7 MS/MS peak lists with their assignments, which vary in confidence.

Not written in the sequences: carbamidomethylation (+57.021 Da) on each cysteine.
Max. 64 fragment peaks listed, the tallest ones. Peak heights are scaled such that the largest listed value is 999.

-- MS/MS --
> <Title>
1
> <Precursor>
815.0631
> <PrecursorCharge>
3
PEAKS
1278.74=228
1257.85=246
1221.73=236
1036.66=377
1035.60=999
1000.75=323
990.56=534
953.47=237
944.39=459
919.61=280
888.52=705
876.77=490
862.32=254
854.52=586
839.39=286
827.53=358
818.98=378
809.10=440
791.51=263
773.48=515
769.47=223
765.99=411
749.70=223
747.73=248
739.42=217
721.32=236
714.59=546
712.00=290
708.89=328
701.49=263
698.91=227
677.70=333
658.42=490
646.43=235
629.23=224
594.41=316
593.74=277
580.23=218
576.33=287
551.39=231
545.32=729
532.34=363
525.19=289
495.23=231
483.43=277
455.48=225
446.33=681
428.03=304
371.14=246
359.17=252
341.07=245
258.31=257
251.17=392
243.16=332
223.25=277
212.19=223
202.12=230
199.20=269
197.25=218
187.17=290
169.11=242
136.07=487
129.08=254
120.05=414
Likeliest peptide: KVLAAGS[+79.9663]SLEEGGEFDDLVSALR
Conf.: toss-up, 55%
Other contenders: KVLAAGSS[+79.9663]LEEGGEFDDLVSALR - toss-up, 40%
Precursor neutral mass: 2442.167 Da
Annotation for the first candidate:
ion	m/z
imm F	120.05
y3	359.17
y4	446.33
b5	483.43
y5	545.32
y6	658.42
y7	773.48
p-H2O+++	809.10
y8	888.52
b19-H2O++	990.56
y9	1035.60
y9 M+1	1036.66
y11	1221.73
y12	1278.74

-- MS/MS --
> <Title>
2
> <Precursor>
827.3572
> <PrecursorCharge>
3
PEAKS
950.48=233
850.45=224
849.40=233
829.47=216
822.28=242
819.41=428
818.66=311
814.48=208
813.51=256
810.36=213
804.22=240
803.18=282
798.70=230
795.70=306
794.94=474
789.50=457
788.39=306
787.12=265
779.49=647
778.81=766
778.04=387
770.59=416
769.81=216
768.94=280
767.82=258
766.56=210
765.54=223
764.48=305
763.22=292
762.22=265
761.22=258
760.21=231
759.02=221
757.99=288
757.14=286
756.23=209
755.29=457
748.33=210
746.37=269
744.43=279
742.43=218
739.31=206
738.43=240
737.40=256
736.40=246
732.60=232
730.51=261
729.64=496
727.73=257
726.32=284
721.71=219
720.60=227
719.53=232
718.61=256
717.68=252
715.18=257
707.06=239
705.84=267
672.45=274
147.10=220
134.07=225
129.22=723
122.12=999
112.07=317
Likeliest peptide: unidentified
Precursor neutral mass: 2479.050 Da

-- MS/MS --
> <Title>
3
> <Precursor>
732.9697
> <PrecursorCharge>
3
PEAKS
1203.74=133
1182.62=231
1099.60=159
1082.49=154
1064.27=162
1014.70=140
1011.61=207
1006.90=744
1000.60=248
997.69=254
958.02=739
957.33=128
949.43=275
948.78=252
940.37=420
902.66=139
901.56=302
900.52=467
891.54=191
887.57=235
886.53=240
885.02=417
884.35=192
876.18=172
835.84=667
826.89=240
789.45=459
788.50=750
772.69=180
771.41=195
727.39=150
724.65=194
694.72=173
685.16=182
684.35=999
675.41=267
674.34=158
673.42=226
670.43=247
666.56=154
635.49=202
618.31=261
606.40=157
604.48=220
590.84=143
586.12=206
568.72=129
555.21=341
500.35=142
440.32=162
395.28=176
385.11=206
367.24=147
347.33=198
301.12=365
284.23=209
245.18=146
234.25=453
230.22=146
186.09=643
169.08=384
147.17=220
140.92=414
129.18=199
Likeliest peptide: ANDESNEHSDVIDS[+79.9663]QELSK
Conf.: near certain, 98%
Other contenders: nothing close
Calculated monoisotopic mass: 2195.8856 Da; Error: +0.8 ppm; Precursor neutral mass: 2195.887 Da
Annotation:
ion	m/z
y1-H2O	129.18
y1	147.17
b2-NH3	169.08
b2	186.09
y2	234.25
b3-NH3	284.23
b3	301.12
y3	347.33
y8++ or b5-NH3	500.35
b11-H2O++	590.84
y5	604.48
y12-H3PO4++	670.43
y6-H3PO4	673.42
p-H2O+++	727.39
y6	771.41
y7-H3PO4 or b14-H2O++	788.50
y15++	884.35
y7	886.53
y9-H3PO4	1000.60
y17++	1006.90
y18-H3PO4++	1014.70
b10	1099.60

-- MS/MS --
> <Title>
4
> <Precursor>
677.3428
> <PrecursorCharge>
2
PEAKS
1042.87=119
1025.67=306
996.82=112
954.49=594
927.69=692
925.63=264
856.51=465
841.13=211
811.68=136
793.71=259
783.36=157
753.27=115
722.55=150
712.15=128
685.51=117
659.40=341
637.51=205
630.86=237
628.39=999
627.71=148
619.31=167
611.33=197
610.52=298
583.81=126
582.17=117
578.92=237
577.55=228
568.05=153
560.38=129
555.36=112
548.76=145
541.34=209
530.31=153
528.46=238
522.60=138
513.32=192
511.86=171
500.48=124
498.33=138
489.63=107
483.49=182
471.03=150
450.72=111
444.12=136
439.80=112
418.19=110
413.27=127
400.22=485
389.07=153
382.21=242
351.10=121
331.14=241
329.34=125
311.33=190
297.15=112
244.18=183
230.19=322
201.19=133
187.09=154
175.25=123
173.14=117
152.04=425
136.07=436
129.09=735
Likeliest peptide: VTKAGGS[+79.9663]AALSPSK
Conf.: toss-up, 50%
Other contenders: VTKAGGSAALS[+79.9663]PSK - toss-up, 40%; VTKAGGSAALSPS[+79.9663]K - long shot, 10%
Precursor neutral mass: 1352.671 Da
Annotation for the first candidate:
ion	m/z
y1-H2O	129.09
a2	173.14
b2	201.19
b3-H2O	311.33
b3	329.34
y3	331.14
b4-H2O	382.21
b4	400.22
y4	418.19
y5-H2O or y11++	513.32
y12++	577.55
p-H3PO4++	628.39
y10-H3PO4	856.51
b11-H3PO4	925.63
y11-H3PO4	927.69
y10	954.49
y11	1025.67

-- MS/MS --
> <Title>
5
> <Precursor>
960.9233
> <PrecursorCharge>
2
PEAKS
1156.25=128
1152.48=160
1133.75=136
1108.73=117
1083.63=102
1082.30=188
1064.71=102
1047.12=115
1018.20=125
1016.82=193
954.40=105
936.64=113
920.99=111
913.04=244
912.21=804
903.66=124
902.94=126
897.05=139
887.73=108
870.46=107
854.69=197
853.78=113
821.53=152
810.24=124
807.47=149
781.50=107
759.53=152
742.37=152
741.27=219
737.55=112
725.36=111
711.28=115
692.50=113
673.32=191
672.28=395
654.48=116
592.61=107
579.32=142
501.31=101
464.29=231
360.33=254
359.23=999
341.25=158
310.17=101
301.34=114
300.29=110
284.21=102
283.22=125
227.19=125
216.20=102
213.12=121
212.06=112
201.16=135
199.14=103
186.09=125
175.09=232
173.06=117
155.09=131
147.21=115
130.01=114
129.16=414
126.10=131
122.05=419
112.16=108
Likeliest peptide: DGKYDLDFKS[+79.9663]PTDPSR
Conf.: near certain, 98%
Other contenders: nothing close
Calculated monoisotopic mass: 1919.8302 Da; Error: +0.9 ppm; Precursor neutral mass: 1919.832 Da
Annotation:
ion	m/z
b2-H2O	155.09
b2	173.06
y1	175.09
b3-H2O	283.22
b3	301.34
y3-H2O	341.25
y3	359.23
y3 M+1	360.33
b4	464.29
b5	579.32
y6	672.28
y6 M+1	673.32
b6	692.50
y7-H3PO4	741.27
b7	807.47
y15++	903.66
p-H3PO4++	912.21
b8	954.40

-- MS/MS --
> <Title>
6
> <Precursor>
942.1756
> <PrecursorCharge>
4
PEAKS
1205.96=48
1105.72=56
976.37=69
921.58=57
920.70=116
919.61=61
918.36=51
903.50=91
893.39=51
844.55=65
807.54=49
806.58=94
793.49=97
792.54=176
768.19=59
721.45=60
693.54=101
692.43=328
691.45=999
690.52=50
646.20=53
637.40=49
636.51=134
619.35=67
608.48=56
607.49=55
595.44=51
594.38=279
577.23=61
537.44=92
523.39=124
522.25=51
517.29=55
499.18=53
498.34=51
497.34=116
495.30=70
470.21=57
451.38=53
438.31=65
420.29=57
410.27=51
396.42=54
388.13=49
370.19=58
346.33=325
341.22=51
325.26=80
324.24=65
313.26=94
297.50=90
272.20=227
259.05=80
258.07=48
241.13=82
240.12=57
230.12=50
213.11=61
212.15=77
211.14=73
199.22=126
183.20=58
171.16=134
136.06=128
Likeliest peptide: VVNPLIGLLGEYGGDS[+79.9663]DYEEEEEEEQTPPPQPR
Conf.: likely, 80%
Other contenders: VVNPLIGLLGEYGGDSDY[+79.9663]EEEEEEEQTPPPQPR - long shot, 10%; VVNPLIGLLGEY[+79.9663]GGDSDYEEEEEEEQTPPPQPR - long shot, 10%
Precursor neutral mass: 3764.673 Da
Annotation for the first candidate:
ion	m/z
imm Y	136.06
a2	171.16
b2	199.22
y2	272.20
b3	313.26
y6++	346.33
b4	410.27
y4	497.34
y4 M+1	498.34
b5	523.39
y5	594.38
y5 M+1	595.44
a6	608.48
b6	636.51
b6 M+1	637.40
y6	691.45
y6 M+1	692.43
y7	792.54
y7 M+1	793.49
b8	806.58
b8 M+1	807.54
y8-NH3	903.50
b9	919.61
y8	920.70
y8 M+1	921.58
b11	1105.72

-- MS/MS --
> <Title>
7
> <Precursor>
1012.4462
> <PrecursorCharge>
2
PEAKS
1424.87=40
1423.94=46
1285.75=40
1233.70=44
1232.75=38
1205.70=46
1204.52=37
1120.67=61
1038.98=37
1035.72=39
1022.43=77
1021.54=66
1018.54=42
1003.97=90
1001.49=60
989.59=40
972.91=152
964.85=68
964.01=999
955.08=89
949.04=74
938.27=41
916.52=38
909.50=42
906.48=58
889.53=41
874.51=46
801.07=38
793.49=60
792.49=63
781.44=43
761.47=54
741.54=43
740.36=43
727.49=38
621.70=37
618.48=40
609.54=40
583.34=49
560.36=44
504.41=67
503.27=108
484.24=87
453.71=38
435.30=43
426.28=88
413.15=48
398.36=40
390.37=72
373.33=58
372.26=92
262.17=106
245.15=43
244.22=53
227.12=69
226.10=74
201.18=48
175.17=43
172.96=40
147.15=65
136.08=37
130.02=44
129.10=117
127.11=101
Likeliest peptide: SRS[+79.9663]LSESYELSSDLQDK
Conf.: toss-up, 40%
Other contenders: S[+79.9663]RSLSESYELSSDLQDK - long shot, 30%; SRSLS[+79.9663]ESYELSSDLQDK - long shot, 20%
Precursor neutral mass: 2022.878 Da
Annotation for the first candidate:
ion	m/z
y1-H2O	129.10
imm Y	136.08
y1	147.15
b2-H2O	226.10
b2	244.22
y2	262.17
y3-H2O	372.26
y3	390.37
b4-H3PO4	426.28
y4	503.27
a5	583.34
y5	618.48
b6	740.36
y7	792.49
b9-H3PO4	1021.54
a10	1204.52

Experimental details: This sample is of Homo sapiens origin. Acquisition instrument: Orbitrap Fusion Lumos. The fragment scans are low resolution (about ±0.5 m/z).